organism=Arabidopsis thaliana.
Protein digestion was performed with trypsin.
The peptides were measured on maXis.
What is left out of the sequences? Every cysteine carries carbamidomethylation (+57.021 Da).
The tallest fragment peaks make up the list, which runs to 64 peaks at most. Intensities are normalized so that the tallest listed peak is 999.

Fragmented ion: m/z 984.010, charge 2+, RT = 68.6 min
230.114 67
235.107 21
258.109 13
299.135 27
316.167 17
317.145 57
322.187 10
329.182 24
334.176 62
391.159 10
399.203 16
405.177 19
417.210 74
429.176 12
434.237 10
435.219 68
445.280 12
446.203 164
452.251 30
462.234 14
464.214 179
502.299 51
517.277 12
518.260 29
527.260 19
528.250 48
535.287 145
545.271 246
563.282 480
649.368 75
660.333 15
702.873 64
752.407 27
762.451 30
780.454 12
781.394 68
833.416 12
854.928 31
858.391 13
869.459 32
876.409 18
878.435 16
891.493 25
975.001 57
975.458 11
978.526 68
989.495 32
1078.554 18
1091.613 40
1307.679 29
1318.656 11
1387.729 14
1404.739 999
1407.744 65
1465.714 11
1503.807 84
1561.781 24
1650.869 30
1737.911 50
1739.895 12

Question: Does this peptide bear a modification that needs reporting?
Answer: No, none to report.

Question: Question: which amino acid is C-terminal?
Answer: K (lysine).

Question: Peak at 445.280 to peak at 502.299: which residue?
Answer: The gap comes to 57.019. The residue that fits is glycine (G), residue mass 57.021.

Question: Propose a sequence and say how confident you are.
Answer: TQSFVPSELSEIFGGQLK (very strong)

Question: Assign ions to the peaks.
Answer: 230.114 = b2, 235.107 = SF internal, 299.135 = b3-18, 316.167 = SFV-18 internal, 317.145 = b3, 334.176 = SFV internal, 445.280 = y4, 446.203 = b4-18, 462.234 = QSFV internal, 464.214 = b4, 502.299 = y5, 535.287 = a5, 545.271 = b5-18, 563.282 = b5, 649.368 = y6, 660.333 = b6, 702.873 = y13(2+), 752.407 = y14(2+), 762.451 = y7, 858.391 = b8-18, 869.459 = y16(2+), 876.409 = b8, 891.493 = y8, 975.001 = precursor-18(2+), 978.526 = y9, 989.495 = b9, 1091.613 = y10, 1307.679 = y12, 1318.656 = b12, 1404.739 = y13, 1465.714 = b13, 1503.807 = y14, 1650.869 = y15, 1737.911 = y16
Probable co-eluting peptide: EQFPGTDISLGDAEAIFR (2+), giving 258.109 = b2, 322.187 = y2, 405.177 = b3, 878.435 = y8, 1078.554 = y10, 1561.781 = y15